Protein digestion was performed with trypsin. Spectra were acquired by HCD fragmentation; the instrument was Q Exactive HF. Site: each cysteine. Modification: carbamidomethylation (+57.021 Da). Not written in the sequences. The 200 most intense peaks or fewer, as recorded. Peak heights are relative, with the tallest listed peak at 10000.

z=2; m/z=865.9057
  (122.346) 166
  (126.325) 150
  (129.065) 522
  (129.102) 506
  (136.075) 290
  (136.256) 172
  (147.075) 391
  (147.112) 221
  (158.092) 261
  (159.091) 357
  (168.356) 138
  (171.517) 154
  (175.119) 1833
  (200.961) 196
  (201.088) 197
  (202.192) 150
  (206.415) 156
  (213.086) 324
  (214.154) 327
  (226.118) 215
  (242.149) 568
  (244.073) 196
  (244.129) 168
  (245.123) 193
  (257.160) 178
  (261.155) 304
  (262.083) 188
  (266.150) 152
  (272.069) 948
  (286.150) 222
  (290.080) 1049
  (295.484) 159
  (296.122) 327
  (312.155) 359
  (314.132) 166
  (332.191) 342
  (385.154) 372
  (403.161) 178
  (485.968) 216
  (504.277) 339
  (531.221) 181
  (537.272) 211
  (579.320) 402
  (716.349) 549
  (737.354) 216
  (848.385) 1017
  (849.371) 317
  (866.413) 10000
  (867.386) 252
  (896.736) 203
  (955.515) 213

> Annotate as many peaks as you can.
147.112 -> y(1) +K, 261.155 -> y(2) +N, 332.191 -> y(3) +A, 504.277 -> y(5) +TA, 716.349 -> y(7) +PD, 290.080 -> b(2) +EC, 403.161 -> b(3) +I, 531.221 -> b(4) +Q, 129.102 -> y(1)-H2O, 244.129 -> y(2)-NH3, 272.069 -> b(2)-H2O, 385.154 -> b(3)-H2O, 262.083 -> a(2), 296.122 -> int. PDT-H2O, 314.132 -> int. PDT

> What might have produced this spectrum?
ECIQIQGGEPDTAANK [0.99]